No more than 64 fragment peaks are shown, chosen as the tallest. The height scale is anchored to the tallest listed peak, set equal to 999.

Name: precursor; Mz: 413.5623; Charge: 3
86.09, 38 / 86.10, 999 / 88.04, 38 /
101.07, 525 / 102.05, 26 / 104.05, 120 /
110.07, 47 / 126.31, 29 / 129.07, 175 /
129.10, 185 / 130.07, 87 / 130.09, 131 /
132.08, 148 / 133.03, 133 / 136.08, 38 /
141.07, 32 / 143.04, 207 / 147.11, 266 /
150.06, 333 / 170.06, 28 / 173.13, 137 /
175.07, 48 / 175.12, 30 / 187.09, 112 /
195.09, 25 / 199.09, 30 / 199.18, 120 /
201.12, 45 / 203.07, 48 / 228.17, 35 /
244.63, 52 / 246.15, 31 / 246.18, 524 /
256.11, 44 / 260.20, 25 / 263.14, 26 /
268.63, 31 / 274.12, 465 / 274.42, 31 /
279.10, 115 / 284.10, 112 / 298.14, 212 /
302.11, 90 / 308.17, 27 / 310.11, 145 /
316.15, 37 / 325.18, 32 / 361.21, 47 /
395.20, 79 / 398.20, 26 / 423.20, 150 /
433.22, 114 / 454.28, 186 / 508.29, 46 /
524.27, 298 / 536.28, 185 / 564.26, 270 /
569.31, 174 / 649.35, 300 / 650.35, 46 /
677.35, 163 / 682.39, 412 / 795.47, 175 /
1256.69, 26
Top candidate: GADSLILDGHIK
Match confidence: firm, 99%
Molecular formula: C54H91N15O18; Calculated mass: 1237.6667 Da; Precursor mass error: -1.3 ppm; Cleavages seen: 7 of 11; Measured neutral mass: 1237.665 Da; Order taken from the database: G1-A2, D3-L5, G9-H10
Fragment ions:
| m/z | ion |
|---|---|
| 147.11 | y1 |
| 260.20 | y2 |
| 454.28 | y4 |
| 569.31 | y5 |
| 682.39 | y6 |
| 795.47 | y7 |
| 129.07 | b2 |
| 129.10 | y1-H2O |
| 130.09 | y1-NH3 |
| 101.07 | a2 |
| 298.14 | DSL-H2O internal |
| 308.17 | GHI internal |
| 310.11 | DGH internal |
| 316.15 | DSL internal |
| 423.20 | LDGH internal |
| 86.10 | imm(L/I) |
| 88.04 | imm(D) |
| 110.07 | imm(H) |

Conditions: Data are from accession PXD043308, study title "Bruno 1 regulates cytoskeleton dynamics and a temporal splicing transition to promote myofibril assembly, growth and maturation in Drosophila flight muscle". The sample was obtained from Drosophila melanogaster. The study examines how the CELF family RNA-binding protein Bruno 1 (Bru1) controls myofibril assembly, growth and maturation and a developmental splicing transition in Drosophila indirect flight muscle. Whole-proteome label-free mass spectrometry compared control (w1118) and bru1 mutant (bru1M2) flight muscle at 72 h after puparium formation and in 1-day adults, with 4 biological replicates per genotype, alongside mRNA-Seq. Sample details: material: flight muscle. Cleaved with trypsin. MS/MS on Q Exactive HF, fragmentation by HCD.